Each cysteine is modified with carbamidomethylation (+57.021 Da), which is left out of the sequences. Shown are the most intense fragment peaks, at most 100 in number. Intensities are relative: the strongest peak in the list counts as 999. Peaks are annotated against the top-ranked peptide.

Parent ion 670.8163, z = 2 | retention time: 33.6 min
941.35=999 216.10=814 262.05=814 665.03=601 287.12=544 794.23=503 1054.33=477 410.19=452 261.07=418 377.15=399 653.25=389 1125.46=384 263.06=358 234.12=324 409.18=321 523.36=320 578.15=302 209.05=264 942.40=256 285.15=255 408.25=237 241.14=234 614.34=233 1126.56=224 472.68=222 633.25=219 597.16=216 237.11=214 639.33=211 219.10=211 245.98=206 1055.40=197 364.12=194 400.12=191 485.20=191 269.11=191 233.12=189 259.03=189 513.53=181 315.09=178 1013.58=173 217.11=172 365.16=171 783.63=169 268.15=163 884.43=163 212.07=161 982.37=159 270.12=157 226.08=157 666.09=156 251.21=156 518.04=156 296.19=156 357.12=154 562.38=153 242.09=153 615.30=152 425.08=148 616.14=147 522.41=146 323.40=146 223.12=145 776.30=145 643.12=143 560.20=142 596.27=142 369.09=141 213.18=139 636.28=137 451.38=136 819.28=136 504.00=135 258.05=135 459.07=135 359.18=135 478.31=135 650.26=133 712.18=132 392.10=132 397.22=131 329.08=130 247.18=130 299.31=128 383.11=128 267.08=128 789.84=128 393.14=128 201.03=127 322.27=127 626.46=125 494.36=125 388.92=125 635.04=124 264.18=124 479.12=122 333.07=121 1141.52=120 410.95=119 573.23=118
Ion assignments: y(6) 578.15, y(7) +S 665.03, y(8) +E 794.23, y(9) +F 941.35, y(10) +L 1054.33, y(11) +A 1125.46, b(2) +NT 216.10, b(3) +A 287.12, b(4) +L 400.12, b(3)-H2O 269.11, b(4)-NH3 383.11, a(3) 259.03, y(7) M+1 666.09, y(9) M+1 942.40, y(10) M+1 1055.40, y(11) M+1 1126.56
ID: NTALFESGTMGGR (0.98)
Modified residues: none
Intensity explained: 28%
Bond coverage: 6 of 12
Protein: Glycine oxidase (thiO, O31616)
Location: 29-41
Measured neutral mass: 1339.618 Da
Residues the ladder does not order: N1-T2, G8-R13

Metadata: The sample was prepared from Bacillus subtilis subsp. subtilis NCIB 3610 = ATCC 6051 = DSM 10. Sample details: strain: NCIB 3610; material: pellicle biofilm cells; time: 28 h. Digestion was done with trypsin. Fragmentation type: HCD. Fragment masses are of low resolution, good to about 0.5 m/z.